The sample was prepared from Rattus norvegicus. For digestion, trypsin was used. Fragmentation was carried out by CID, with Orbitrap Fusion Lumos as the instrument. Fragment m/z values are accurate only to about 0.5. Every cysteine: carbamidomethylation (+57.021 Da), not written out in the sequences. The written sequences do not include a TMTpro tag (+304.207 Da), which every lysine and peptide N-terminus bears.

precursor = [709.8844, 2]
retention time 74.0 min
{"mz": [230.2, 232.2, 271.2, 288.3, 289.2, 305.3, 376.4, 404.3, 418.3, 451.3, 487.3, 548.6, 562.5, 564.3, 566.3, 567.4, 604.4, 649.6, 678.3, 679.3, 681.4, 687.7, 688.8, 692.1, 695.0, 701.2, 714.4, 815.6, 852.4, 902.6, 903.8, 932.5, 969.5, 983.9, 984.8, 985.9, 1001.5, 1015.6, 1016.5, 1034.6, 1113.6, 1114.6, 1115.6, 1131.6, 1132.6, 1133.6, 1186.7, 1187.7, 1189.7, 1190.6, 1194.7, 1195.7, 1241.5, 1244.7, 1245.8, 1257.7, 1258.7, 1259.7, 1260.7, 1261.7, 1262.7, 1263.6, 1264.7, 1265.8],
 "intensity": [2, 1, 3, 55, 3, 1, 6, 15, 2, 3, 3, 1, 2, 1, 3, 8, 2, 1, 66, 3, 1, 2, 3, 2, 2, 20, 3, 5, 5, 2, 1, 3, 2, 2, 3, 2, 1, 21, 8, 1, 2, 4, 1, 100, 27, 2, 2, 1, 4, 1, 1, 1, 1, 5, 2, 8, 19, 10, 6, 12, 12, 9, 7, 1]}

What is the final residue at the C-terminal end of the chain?
R, arginine.

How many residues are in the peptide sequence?
A total of 9 residues.

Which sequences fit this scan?
1. VYFTSNDIR, very strong

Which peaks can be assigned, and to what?
288.3 → y2
852.4 → y7
1015.6 → y8
404.3 → b1
567.4 → b2
714.4 → b3
815.6 → b4
902.6 → b5
1131.6 → b7
1244.7 → b8
271.2 → y2-NH3
1114.6 → b7-NH3
376.4 → a1
701.2 → p-H2O(2+)
903.8 → b5 M+1
1115.6 → b7-NH3 M+1
1132.6 → b7 M+1
1245.8 → b8 M+1

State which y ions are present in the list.
y2, y7 and y8.

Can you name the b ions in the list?
b1, b2, b3, b4, b5, b7 and b8.